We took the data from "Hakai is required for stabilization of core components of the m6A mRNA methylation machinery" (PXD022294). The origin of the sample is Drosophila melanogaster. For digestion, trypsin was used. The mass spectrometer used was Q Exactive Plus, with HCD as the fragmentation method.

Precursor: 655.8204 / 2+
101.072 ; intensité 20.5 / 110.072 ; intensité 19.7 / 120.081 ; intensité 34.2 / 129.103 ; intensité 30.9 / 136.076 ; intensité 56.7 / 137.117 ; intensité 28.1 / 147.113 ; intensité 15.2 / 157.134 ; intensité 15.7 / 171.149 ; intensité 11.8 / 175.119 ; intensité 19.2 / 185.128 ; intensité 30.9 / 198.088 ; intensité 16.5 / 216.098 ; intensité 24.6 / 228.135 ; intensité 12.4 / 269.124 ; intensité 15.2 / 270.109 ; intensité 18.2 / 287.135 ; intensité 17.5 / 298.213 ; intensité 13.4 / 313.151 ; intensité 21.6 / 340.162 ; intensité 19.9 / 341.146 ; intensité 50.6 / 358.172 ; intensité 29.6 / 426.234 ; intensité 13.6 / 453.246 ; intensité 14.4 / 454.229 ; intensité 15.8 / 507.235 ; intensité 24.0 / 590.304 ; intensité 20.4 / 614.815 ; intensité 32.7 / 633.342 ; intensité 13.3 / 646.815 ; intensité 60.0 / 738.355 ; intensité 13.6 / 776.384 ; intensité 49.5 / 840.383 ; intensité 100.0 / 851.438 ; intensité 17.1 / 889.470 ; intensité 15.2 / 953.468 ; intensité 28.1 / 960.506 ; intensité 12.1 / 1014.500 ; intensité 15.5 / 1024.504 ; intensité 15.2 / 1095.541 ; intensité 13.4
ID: QSAAIWFANM(+15.99)R (prob. 0.99)
Mods: oxidation on M10
Calculated monoisotopic mass: 1309.6237 Da
Error: +1.9 ppm
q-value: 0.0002
Order not fixed by the main ion series: Q1-S2, W6-F7, A8-M10
Explained peaks: 175.119 is y1 | 507.235 is y4 | 840.383 is y6 | 953.468 is y7 | 1024.504 is y8 | 1095.541 is y9 | 216.098 is b2 | 287.135 is b3 | 358.172 is b4 | 590.304 is y5-CH4SO | 776.384 is y6-CH4SO | 889.470 is y7-CH4SO | 960.506 is y8-CH4SO | 198.088 is b2-H2O | 269.124 is b3-H2O | 270.109 is b3-NH3 | 340.162 is b4-H2O | 341.146 is b4-NH3 | 453.246 is b5-H2O | 454.229 is b5-NH3 | 101.072 is a1 | 646.815 is precursor-H2O++ | 120.081 is immonium F
Likely co-fragmented peptide: AILYLNTGYQR [z=2] - 185.128 is b2 | 298.213 is b3 | 738.355 is y6 | 851.438 is y7 | 1014.500 is y8